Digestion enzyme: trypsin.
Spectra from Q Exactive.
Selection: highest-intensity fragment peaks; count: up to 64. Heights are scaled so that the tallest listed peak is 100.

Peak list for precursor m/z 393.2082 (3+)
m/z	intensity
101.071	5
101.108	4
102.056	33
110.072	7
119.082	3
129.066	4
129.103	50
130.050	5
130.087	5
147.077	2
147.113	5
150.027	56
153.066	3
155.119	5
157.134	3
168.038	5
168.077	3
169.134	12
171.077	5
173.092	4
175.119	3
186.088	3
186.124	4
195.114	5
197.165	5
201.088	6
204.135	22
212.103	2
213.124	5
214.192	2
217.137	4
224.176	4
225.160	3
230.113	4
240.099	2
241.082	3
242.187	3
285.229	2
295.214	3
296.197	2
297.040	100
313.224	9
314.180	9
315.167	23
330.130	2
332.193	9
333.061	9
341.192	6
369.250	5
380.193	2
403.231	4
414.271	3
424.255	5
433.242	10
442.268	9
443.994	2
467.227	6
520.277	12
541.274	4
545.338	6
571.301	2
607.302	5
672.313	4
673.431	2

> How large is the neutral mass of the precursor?
A neutral mass of 1176.603 Da follows from (m/z − 1.00728) × 3.

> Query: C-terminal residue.
That is lysine (K).

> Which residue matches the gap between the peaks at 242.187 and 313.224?
Taking the difference yields 71.037, in agreement with alanine (A), residue mass 71.037.

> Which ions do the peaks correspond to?
147.11 (y1 +K) | 204.14 (y2 +G) | 332.19 (y3 +Q) | 433.24 (y4 +T) | 520.28 (y5 +S) | 607.30 (y6 +S) | 242.19 (b2 +KL) | 313.22 (b3 +A) | 442.27 (b4 +E) | 129.10 (y1-H2O) | 130.09 (y1-NH3) | 186.12 (y2-H2O) | 314.18 (y3-H2O) | 315.17 (y3-NH3) | 224.18 (b2-H2O) | 225.16 (b2-NH3) | 295.21 (b3-H2O) | 296.20 (b3-NH3) | 424.26 (b4-H2O) | 213.12 (b4-NH3^2) | 101.11 (a1) | 214.19 (a2) | 285.23 (a3) | 414.27 (a4) | 330.13 (internal AEE) | 101.07 (immonium Q) | 102.06 (immonium E)

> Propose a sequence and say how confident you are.
KLAEESSTQGK
Certainty: almost certain
Lower-ranked matches: none close

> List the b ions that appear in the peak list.
b2, b3 and b4.

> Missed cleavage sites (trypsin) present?
After K1; 1 in total.

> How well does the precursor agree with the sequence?
A theoretical m/z of 393.2068 puts the error at +3.5 ppm.

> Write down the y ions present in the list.
y1, y2, y3, y4, y5 and y6.